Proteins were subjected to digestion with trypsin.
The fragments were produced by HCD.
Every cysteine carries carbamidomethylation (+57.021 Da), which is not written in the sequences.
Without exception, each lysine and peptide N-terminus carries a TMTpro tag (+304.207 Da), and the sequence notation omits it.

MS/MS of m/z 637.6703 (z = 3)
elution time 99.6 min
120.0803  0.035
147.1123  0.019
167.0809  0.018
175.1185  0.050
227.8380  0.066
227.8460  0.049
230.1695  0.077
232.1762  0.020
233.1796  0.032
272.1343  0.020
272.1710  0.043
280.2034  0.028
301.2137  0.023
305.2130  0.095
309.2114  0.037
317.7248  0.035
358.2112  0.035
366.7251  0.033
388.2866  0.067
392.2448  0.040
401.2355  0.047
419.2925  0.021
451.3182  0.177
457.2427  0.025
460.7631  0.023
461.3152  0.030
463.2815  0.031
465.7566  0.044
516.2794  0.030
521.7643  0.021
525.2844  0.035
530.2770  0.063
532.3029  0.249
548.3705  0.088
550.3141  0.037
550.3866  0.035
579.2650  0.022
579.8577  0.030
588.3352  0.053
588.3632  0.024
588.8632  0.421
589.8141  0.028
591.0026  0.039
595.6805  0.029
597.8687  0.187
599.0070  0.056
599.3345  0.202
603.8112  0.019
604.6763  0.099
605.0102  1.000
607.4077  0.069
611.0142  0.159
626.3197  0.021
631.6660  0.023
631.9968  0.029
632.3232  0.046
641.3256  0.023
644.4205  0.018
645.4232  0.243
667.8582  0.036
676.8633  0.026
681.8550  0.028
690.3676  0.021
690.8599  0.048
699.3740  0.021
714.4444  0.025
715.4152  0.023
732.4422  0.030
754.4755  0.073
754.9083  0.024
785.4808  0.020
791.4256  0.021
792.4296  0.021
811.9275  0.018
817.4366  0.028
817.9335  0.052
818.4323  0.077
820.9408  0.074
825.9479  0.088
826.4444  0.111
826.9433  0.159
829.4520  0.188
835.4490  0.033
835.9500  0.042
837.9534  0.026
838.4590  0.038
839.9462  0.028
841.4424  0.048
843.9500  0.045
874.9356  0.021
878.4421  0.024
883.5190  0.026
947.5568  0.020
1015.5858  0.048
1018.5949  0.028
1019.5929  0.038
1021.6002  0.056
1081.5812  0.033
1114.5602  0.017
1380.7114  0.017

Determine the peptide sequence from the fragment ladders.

From precursor m/z 637.6703 and charge 3+, the neutral mass comes to 1909.989 Da.

Reading the y ions from the C-terminus, with water plus a proton (19.018) as the start:
y1 451.3182: +432.3004 = K(+304.21)
y2 550.3866: +99.0684 = V
y3 607.4077: +57.0211 = G
y4 754.4755: +147.0678 = F
y5 883.5190: +129.0435 = E
End of the y ladder to MH+: 1027.48 = residues not identified by this step

The b ions, taken from the N-terminus, build up from a proton (1.007):
b1 461.3152: +460.3079 = R with the terminal +304.21
b3 732.4422: +271.1270 = a gap, perhaps D + R

The complement of y 883.5190 lies 296.04 from b 732.4422: residues not identified by this step

That gives R<271.1270><296.04>EFGVK; these steps do not settle the rest.

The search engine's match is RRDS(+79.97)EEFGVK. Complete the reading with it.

RD accounts for the 271.1270 gap (calc. 271.128).
S(+79.97)E accounts for the 296.04 gap (calc. 296.041).
Peptide mass: 1909.991 Da (calculated).

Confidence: 0.99
Peak identities:
120.0803 → imm(F)
305.2130 → intact tag
309.2114 → b2^2+
358.2112 → b3-NH3^2+
366.7251 → b3^2+
401.2355 → b4-H3PO4^2+
451.3182 → y1
461.3152 → b1
465.7566 → b5-H3PO4^2+
530.2770 → b6-H3PO4^2+
550.3866 → y2
579.2650 → b6^2+
603.8112 → b7-H3PO4^2+
605.0102 → p-H3PO4^3+
607.4077 → y3
631.6660 → p-H2O^3+
631.9968 → p-NH3^3+
632.3232 → b8-H3PO4^2+
676.8633 → y9-H3PO4^2+
681.8550 → b9-H3PO4^2+
715.4152 → b3-NH3
732.4422 → b3
754.4755 → y4
883.5190 → y5
1081.5812 → y7-H3PO4